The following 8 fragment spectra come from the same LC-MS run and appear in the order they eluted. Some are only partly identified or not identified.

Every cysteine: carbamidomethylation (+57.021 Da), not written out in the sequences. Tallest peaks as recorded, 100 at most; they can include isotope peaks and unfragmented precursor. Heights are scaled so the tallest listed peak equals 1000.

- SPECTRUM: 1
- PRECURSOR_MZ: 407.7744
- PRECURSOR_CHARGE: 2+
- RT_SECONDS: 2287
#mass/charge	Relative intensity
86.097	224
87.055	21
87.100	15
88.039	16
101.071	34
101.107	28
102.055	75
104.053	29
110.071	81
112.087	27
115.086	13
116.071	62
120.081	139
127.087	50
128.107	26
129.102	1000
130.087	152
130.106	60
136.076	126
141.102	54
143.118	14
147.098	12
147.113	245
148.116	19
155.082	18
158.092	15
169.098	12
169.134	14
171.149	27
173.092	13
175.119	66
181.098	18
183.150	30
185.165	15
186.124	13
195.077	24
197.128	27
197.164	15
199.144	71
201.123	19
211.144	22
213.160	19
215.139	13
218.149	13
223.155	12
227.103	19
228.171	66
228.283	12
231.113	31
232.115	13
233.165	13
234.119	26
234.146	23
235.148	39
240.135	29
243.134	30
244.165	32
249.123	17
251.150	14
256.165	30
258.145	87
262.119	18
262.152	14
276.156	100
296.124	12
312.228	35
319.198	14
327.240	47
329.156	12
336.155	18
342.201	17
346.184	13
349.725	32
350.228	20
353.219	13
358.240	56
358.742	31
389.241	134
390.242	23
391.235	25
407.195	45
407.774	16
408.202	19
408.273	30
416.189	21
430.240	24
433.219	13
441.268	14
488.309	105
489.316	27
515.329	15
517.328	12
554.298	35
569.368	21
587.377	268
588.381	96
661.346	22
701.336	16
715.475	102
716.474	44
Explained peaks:
mz,ion
147.113,y1 +K
276.156,y2 +E
389.241,y3 +L
488.309,y4 +V
587.377,y5 +V
715.475,y6 +K
358.240,y6++
228.171,b2 +VK
327.240,b3 +V
129.102,y1-H2O
130.087,y1-NH3
258.145,y2-H2O
569.368,y5-H2O
349.725,y6-NH3++
211.144,b2-NH3
407.774,p++
312.228,int VVL
342.201,int VLE
86.097,imm(L/I)
101.107,imm(K)
102.055,imm(E)
87.100,imm(L/I) isotope
130.106,y1-H2O isotope
148.116,y1 isotope
350.228,y6-NH3++ isotope
358.742,y6++ isotope
390.242,y3 isotope
489.316,y4 isotope
588.381,y5 isotope
716.474,y6 isotope
Top hit: VKVVLEK
Assignment confidence: 95%

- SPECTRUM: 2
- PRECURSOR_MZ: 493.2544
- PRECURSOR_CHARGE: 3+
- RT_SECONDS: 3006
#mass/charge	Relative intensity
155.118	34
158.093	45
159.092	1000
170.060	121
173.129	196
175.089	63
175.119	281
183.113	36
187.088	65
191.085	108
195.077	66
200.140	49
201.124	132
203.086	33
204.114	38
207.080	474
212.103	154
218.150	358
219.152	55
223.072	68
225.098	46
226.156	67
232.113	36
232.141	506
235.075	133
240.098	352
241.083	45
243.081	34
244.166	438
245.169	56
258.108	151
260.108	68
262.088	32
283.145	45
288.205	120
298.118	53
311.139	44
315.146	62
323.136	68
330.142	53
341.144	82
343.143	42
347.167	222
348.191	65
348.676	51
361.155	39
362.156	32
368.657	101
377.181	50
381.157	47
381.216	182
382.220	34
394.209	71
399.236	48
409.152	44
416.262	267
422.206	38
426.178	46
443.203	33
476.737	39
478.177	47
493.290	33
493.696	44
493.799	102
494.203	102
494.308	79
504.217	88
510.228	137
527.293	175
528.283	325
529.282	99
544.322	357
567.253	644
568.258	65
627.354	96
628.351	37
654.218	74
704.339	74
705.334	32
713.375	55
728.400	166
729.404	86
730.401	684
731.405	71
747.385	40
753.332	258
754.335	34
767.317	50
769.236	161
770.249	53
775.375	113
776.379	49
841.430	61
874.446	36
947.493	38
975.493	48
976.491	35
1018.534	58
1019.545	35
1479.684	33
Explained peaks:
mz,ion
244.166,y2 +PK
747.385,y7
947.493,y9 +SI
1018.534,y10 +A
260.108,b2 +VC
361.155,b3 +T
226.156,y2-H2O
343.143,b3-H2O
713.375,b7-H2O
232.113,a2
245.169,y2 isotope
1019.545,y10 isotope
Top hit: VCTVASIGPHPDPK
Assignment confidence: 55%
Could also be: anything else (confidence 45%)
Apparently also in the isolation window: EQTVFYAK, 2+, precursor 493.25. Ions: y2 218.150, b2 258.108, y3 381.216, y4 528.283, y5 627.354, y6 728.400

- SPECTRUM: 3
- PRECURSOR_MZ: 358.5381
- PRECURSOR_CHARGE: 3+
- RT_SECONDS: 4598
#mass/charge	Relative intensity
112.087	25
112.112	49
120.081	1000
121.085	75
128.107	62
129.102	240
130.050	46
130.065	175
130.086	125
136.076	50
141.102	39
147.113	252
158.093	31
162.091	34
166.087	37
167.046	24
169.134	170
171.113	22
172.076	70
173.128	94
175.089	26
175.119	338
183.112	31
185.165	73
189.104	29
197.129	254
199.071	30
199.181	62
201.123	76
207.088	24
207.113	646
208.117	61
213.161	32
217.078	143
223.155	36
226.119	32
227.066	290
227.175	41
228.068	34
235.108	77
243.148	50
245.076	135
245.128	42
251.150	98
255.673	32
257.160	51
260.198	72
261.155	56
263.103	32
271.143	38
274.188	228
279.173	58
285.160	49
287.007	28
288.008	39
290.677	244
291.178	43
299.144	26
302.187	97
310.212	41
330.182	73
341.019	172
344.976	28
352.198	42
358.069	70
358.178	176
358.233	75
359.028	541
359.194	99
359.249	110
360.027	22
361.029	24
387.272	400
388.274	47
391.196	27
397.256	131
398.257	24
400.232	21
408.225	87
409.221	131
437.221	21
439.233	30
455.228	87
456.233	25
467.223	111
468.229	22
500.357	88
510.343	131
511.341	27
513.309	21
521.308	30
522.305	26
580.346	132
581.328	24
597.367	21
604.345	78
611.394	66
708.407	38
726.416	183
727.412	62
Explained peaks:
mz,ion
147.113,y1 +K
260.198,y2 +L
397.256,y3 +H
510.343,y4 +I
255.673,y4++
611.394,y5 +T
726.416,y6 +D
201.123,b2 +IS
129.102,y1-H2O
130.086,y1-NH3
708.407,y6-H2O
183.112,b2-H2O
330.182,b3-H2O
173.128,a2
352.198,int TIH
467.223,int DTIH
120.081,imm(F)
121.085,imm(F) isotope
398.257,y3 isotope
468.229,int DTIH isotope
Top hit: ISFDTIHLK
Assignment confidence: 98%

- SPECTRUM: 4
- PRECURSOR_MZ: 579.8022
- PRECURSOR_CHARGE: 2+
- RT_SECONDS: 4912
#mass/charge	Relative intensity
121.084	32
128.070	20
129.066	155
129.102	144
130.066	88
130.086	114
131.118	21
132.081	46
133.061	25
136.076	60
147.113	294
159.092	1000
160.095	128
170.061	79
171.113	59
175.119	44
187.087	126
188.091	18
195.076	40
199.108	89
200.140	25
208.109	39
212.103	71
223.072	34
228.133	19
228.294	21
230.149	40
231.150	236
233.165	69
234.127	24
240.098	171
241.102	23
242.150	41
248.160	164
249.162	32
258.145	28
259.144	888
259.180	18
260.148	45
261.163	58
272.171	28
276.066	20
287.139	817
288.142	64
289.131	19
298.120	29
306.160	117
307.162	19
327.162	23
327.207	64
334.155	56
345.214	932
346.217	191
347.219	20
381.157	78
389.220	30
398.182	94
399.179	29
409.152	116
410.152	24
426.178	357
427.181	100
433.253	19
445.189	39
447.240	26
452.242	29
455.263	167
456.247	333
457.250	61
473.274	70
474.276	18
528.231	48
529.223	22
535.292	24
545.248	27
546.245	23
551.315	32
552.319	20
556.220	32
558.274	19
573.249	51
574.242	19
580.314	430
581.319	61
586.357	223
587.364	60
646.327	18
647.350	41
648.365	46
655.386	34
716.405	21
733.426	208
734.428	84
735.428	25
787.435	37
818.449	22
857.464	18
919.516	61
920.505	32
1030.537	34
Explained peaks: -
Top hit: unknown

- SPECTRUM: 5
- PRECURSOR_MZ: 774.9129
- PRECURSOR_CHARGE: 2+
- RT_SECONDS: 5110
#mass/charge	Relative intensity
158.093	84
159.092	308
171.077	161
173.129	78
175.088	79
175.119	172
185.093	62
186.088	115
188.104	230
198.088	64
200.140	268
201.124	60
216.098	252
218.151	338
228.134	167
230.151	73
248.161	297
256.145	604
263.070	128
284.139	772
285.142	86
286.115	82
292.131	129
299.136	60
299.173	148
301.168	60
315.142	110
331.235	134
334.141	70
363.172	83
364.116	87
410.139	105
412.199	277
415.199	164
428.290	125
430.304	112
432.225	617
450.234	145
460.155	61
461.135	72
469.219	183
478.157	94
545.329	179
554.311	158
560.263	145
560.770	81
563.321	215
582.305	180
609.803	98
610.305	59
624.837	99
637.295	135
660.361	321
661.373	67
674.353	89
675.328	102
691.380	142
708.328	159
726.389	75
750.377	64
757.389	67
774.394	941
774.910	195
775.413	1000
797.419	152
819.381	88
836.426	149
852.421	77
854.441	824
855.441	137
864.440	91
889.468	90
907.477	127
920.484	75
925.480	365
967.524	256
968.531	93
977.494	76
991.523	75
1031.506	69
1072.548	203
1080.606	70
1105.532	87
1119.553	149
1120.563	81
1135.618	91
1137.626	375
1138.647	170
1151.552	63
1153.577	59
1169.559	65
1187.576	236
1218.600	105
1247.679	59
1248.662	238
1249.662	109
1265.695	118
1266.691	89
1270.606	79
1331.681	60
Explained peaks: -
Top hit: unidentified

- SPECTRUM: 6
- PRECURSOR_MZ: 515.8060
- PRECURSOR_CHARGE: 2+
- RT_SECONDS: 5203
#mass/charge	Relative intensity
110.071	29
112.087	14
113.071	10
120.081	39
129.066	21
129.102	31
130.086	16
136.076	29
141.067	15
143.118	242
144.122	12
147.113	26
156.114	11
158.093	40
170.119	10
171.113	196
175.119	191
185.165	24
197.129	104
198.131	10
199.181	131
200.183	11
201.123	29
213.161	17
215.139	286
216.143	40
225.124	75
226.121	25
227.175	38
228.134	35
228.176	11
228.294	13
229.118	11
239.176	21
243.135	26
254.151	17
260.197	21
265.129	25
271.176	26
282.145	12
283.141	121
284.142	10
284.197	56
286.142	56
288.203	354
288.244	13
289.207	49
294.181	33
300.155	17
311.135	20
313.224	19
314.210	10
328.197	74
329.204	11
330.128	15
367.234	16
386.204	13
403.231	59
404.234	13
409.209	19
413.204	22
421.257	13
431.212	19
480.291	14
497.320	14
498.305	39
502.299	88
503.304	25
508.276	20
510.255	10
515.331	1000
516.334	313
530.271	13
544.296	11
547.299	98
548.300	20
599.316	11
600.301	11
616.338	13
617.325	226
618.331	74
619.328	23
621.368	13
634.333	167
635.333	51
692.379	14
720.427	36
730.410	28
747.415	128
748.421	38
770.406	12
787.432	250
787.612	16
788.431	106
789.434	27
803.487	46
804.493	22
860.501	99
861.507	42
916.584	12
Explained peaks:
mz,ion
175.119,y1 +R
547.299,y4 +PFQ
634.333,y5 +S
747.415,y6 +L
860.501,y7 +L
480.291,y8++ +V
171.113,b2 +AV
284.197,b3 +L
158.093,y1-NH3
530.271,y4-NH3
143.118,a2
314.210,int LLS
112.087,imm(R-NH3)
120.081,imm(F)
144.122,a2 isotope
548.300,y4 isotope
635.333,y5 isotope
748.421,y6 isotope
861.507,y7 isotope
Top hit: AVLLSPFQR
Assignment confidence: 95%
Apparently also in the isolation window: ELGLDVDLR, 2+, precursor 515.28. Ions: b2 243.135, y2 288.203, b3 300.155, y3 403.231, y4 502.299, y5 617.325, y6 730.410, y7 787.432

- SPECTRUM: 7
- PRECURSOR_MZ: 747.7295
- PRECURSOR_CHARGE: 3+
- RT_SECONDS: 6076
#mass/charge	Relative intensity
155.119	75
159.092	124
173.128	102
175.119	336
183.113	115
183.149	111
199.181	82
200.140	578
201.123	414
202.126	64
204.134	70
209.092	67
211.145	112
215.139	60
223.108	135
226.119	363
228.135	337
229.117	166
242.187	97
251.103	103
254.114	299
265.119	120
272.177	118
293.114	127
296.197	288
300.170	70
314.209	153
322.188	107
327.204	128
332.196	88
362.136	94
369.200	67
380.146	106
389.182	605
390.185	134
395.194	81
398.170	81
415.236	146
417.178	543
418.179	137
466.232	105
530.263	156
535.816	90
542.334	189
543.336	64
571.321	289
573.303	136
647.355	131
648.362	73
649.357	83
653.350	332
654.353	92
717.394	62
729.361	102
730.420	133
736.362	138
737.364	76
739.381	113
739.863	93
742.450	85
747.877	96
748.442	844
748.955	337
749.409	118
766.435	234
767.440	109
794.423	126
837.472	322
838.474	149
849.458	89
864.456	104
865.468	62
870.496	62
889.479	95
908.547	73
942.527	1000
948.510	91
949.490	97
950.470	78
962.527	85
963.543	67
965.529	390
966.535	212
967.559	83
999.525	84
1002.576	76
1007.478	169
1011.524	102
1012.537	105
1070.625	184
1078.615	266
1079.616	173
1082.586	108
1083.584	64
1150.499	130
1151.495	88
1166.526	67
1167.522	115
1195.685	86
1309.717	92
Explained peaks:
mz,ion
204.134,y2 +GK
332.196,y4 +GA
573.303,y7 +GPS
736.362,y8 +Y
849.458,y9 +I
962.527,y10 +L
1309.717,y13 +PHL
228.135,b2 +NL
327.204,b3 +V
949.490,y18-NH3++
200.140,a2
737.364,y8 isotope
Top hit: NLVQQSDFPHLLIYGPSGAGK
Assignment confidence: 90%

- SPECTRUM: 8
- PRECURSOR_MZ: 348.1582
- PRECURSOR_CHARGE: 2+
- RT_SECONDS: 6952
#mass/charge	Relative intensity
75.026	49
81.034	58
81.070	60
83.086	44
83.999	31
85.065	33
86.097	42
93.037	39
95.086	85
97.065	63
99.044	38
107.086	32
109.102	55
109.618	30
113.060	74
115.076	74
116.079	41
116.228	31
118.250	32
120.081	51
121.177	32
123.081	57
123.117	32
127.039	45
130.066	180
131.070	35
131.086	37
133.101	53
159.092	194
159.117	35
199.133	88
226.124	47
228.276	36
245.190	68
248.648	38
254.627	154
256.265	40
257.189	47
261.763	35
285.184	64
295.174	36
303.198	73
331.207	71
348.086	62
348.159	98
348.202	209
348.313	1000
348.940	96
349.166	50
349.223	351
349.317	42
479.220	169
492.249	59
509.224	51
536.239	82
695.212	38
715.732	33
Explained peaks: -
Top hit: no confident match

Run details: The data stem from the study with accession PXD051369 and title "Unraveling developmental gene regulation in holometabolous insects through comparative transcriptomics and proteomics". This sample is of Bombyx mori origin. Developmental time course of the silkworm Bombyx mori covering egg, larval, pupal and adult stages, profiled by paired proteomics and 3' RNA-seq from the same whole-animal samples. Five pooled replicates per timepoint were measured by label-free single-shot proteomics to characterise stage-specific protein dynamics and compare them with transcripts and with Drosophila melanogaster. Sample conditions: material: whole animal; time: egg, freshly laid (white); stage: egg. The sample was digested using trypsin. Instrument: Orbitrap Exploris 480, HCD.